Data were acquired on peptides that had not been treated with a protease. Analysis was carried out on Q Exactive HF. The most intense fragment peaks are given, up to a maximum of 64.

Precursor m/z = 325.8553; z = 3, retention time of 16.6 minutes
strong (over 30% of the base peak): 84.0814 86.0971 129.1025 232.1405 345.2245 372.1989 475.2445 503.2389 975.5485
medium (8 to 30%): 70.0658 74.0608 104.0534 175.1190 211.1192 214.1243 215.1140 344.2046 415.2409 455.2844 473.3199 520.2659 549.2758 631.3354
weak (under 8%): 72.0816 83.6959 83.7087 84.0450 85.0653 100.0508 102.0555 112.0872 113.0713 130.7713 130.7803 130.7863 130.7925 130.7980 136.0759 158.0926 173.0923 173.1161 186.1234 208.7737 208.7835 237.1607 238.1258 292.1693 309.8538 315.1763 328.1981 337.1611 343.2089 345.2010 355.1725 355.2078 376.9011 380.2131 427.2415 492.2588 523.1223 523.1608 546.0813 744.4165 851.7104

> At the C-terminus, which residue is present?
Arginine, symbol R.

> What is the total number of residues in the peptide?
Length: 9 residues.

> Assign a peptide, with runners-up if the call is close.
ARSGMKIGR (prob. 99%)

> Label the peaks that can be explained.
[(175.1190, "y1"), (232.1405, "y2"), (345.2245, "y3"), (173.1161, "y3++"), (473.3199, "y4"), (237.1607, "y4++"), (315.1763, "b3"), (158.0926, "b3++"), (372.1989, "b4"), (503.2389, "b5"), (631.3354, "b6"), (744.4165, "b7"), (215.1140, "y2-NH3"), (328.1981, "y3-NH3"), (211.1192, "b2-NH3"), (355.1725, "b4-NH3"), (344.2046, "a4"), (475.2445, "a5"), (975.5485, "p"), (84.0814, "immonium K-NH3"), (86.0971, "immonium L/I"), (104.0534, "immonium M"), (112.0872, "immonium R-NH3")]

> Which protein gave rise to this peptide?
Small ribosomal subunit protein uS11 (RPS14, P62263), residues 120 to 128.

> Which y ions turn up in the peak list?
y1, y2, y3 and y4.

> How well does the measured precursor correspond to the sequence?
The calculated m/z is 325.8554, so the error is -0.3 ppm.

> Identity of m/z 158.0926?
m/z 158.0926 is labelled b3++, which refers to the first 3 residues (ARS), charge 2+.